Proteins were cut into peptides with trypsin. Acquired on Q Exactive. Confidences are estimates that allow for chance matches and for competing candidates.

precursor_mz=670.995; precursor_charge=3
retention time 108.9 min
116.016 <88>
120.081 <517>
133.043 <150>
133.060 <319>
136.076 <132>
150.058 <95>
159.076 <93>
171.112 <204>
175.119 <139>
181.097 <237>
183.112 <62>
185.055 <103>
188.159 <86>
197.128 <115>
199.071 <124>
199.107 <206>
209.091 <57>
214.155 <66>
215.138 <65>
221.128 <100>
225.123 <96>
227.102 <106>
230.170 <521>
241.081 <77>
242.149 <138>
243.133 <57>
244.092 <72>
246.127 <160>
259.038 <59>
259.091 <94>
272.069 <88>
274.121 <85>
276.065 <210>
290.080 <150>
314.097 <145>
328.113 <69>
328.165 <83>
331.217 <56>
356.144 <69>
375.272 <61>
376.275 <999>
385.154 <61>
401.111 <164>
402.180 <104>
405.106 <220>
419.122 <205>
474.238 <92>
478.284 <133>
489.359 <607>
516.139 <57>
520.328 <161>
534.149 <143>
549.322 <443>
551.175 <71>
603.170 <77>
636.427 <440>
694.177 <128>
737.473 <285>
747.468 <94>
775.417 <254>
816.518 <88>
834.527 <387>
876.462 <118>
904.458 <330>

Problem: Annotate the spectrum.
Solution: Imm-F 120.081; Imm-C(cam) 133.043; tag ion 230.170; b2 276.065; y1 376.275; int(C(+57.02)EE-H2O) 401.111; int(C(+57.02)IQ) 402.180; b3 405.106; int(C(+57.02)EE) 419.122; y2 489.359; b4-H2O 516.139; b4 534.149; y3 636.427; b5 694.177; y4 737.473; y5-H2O 816.518; y5 834.527

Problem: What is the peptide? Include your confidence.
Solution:
#1 DC(+57.02)EEC(+57.02)IQLEPTFIK(+229.16), very high

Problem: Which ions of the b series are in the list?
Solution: b2, b3, b4 and b5.